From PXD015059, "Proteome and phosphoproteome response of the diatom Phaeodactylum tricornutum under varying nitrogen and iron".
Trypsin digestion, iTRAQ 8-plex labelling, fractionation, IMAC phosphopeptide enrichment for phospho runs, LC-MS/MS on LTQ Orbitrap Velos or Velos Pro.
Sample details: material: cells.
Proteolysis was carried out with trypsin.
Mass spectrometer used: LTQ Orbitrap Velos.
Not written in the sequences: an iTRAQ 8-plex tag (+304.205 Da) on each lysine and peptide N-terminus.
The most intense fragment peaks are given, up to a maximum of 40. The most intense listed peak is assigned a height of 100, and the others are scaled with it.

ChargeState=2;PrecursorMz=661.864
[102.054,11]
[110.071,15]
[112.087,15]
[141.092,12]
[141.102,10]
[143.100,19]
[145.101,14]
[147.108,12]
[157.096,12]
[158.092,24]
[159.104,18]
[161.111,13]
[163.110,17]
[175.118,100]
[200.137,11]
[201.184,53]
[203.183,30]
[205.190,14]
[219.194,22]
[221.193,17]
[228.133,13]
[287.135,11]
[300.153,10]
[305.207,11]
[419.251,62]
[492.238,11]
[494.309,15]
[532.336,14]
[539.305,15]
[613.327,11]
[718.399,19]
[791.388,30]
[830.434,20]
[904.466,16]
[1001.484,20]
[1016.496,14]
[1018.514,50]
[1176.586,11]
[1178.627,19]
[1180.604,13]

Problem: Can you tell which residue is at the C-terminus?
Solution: Arginine [R].

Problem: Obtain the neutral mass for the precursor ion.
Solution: 1321.713 Da, i.e. (m/z − 1.00728) × 2.

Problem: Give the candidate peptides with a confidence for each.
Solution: {"NLEGLSTER": "near certain"}

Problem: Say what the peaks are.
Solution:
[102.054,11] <E immonium>
[110.071,15] <none>
[112.087,15] <R-NH3 immonium>
[141.092,12] <none>
[141.102,10] <none>
[143.100,19] <none>
[145.101,14] <none>
[147.108,12] <none>
[157.096,12] <none>
[158.092,24] <y1-NH3>
[159.104,18] <none>
[161.111,13] <none>
[163.110,17] <none>
[175.118,100] <y1>
[200.137,11] <none>
[201.184,53] <none>
[203.183,30] <none>
[205.190,14] <none>
[219.194,22] <none>
[221.193,17] <none>
[228.133,13] <none>
[287.135,11] <y2-NH3>
[300.153,10] <internal LEG>
[305.207,11] <none>
[419.251,62] <b1>
[492.238,11] <y4>
[494.309,15] <none>
[532.336,14] <b2>
[539.305,15] <none>
[613.327,11] <none>
[718.399,19] <b4>
[791.388,30] <y7>
[830.434,20] <none>
[904.466,16] <y8>
[1001.484,20] <none>
[1016.496,14] <none>
[1018.514,50] <none>
[1176.586,11] <none>
[1178.627,19] <none>
[1180.604,13] <none>

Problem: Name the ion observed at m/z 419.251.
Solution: m/z 419.251 represents b1, namely the first residue (N), charge 1+.